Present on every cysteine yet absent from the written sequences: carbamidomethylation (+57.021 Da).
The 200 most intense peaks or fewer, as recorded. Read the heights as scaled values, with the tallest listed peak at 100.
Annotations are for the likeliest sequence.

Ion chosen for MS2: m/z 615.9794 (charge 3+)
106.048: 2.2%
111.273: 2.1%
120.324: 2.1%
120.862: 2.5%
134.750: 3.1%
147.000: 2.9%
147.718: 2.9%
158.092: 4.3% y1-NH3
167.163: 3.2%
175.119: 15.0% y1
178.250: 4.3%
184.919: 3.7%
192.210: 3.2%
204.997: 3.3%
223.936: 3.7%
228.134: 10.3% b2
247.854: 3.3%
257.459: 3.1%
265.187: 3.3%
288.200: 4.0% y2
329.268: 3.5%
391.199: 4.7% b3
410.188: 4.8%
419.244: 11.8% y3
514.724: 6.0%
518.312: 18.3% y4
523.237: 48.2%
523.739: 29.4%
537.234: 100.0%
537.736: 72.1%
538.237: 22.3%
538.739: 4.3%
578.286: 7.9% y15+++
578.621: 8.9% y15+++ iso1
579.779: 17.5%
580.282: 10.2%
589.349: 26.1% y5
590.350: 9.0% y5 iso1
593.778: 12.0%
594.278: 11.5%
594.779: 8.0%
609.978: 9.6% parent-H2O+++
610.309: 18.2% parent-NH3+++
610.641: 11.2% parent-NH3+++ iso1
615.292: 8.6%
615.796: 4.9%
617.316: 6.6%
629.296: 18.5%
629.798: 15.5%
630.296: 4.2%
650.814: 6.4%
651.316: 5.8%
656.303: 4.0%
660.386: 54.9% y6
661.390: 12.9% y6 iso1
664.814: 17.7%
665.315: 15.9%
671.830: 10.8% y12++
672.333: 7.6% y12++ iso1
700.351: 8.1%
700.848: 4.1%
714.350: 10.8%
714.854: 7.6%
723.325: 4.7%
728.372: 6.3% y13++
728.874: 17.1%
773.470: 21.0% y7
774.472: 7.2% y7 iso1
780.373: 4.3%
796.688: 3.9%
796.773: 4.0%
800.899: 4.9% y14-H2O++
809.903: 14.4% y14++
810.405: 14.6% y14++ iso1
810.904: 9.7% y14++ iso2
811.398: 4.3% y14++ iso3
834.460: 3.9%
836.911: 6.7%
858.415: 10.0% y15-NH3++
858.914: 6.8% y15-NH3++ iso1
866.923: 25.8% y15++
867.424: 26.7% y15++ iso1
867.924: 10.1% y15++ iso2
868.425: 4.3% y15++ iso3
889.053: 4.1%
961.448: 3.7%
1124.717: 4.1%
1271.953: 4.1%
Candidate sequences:
- INYLAYAPEIAAVMLR + a calcium ion in place of two protons (+37.947 Da) (site open) (prob. 90%)
Measured neutral mass: 1844.916 Da

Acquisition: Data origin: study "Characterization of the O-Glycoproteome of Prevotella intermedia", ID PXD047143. This one is from Prevotella intermedia ATCC 25611 = DSM 20706. Recorded for this sample: strain: ATCC 25611. Proteolysis was carried out with trypsin. MS instrument: Orbitrap Fusion Lumos.